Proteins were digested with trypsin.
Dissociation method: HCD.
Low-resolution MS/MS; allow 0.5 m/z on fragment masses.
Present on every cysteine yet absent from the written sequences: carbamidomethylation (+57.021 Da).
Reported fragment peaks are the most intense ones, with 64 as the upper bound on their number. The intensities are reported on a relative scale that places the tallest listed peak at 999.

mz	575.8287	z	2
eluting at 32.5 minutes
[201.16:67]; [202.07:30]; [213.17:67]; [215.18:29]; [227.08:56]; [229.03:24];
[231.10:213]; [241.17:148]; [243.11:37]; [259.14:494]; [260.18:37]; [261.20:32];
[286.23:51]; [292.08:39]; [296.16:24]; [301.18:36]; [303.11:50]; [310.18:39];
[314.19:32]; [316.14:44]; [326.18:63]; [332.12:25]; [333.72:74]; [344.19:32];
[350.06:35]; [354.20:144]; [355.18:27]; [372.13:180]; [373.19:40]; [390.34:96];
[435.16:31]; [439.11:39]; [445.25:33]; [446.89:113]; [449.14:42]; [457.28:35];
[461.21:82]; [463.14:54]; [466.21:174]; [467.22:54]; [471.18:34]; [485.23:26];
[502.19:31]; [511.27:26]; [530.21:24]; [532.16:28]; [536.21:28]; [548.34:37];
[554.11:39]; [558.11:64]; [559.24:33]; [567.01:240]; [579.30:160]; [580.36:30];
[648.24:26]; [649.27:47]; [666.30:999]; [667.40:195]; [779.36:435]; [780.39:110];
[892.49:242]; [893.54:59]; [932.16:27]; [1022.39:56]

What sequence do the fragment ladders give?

The precursor has m/z 575.8287 and charge 2+, which gives a neutral mass of 1149.643 Da.

y series read C-terminus first; origin at water plus a proton (19.018):
y2 303.11: +284.09 = possibly F + H, or H + M(+15.99), or K/Q + R (order not shown)
y3 466.21: +163.10 = Y
y4 579.30: +113.09 = L/I
y5 666.30: +87.00 = S
y6 779.36: +113.06 = L/I
y7 892.49: +113.13 = L/I
From the last y ion up to MH+: 258.16 = perhaps E + E

From the N-terminus, the b series, with one proton (1.007) as its origin:
b2 259.14: +258.13 = perhaps E + E
b3 372.13: +112.99 = L/I
b4 485.23: +113.10 = L/I

Result: [gap 258.13]LLSLY[gap 284.09], incomplete where a mass is shown. Read L as L or I.

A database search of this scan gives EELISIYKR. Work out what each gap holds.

EE accounts for the 258.13 gap (calc. 258.085).
KR accounts for the 284.09 gap (calc. 284.196).
Its calculated mass is 1149.639 Da, and the precursor gives 1149.643.

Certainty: near certain
Ions assigned:
y2: 303.11
y3: 466.21
y4: 579.30
y5: 666.30
y6: 779.36
y6++: 390.34
y7: 892.49
y7++: 446.89
y8++: 511.27
b2: 259.14
b3: 372.13
b4: 485.23
y3-NH3: 449.14
y5-H2O: 648.24
y5-NH3: 649.27
b3-H2O: 354.20
a2: 231.10
a3: 344.19
p-H2O++: 567.01
b3-H2O iso1: 355.18
b3 iso1: 373.19
y4 iso1: 580.36
y5 iso1: 667.40
y6 iso1: 780.39
y7 iso1: 893.54